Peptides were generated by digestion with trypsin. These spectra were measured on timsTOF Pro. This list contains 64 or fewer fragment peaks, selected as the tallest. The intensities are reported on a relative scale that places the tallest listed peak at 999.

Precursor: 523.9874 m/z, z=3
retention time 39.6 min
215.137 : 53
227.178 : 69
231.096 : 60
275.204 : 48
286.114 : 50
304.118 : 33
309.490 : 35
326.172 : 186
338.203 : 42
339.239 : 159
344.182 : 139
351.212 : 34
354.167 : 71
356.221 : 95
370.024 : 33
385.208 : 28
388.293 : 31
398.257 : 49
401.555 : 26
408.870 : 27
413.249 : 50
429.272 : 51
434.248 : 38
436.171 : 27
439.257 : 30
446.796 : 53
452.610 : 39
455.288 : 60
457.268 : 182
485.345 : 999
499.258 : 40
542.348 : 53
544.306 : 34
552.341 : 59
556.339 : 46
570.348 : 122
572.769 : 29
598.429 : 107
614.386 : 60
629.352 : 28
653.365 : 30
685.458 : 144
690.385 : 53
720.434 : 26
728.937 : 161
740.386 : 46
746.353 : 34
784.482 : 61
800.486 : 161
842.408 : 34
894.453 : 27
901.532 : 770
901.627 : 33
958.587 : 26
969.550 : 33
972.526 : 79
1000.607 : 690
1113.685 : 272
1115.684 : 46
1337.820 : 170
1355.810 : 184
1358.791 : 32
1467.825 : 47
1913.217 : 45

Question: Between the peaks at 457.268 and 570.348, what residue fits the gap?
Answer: Difference 113.080, in line with leucine or isoleucine (L/I) (residue mass 113.084).

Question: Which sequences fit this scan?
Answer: LTELIVTDSIPLKK
P(correct): 99%

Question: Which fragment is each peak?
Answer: y2 +KK at 275.20 | y3 +L at 388.29 | y4 +P at 485.35 | y5 +I at 598.43 | y6 +S at 685.46 | y7 +D at 800.49 | y8 +T at 901.53 | y9 +V at 1000.61 | y10 +I at 1113.69 | y12 +EL at 1355.81 | y12(3+) at 452.61 | y13(2+) +T at 728.94 | b2 +LT at 215.14 | b3 +E at 344.18 | b4 +L at 457.27 | b5 +I at 570.35 | b9 at 972.53 | y12-H2O at 1337.82 | y13-NH3(2+) at 720.43 | b3-H2O at 326.17 | b4-H2O at 439.26 | b5-H2O at 552.34 | a4 at 429.27 | internal-TE at 231.10 | internal-PLK at 339.24 | internal-ELIV at 455.29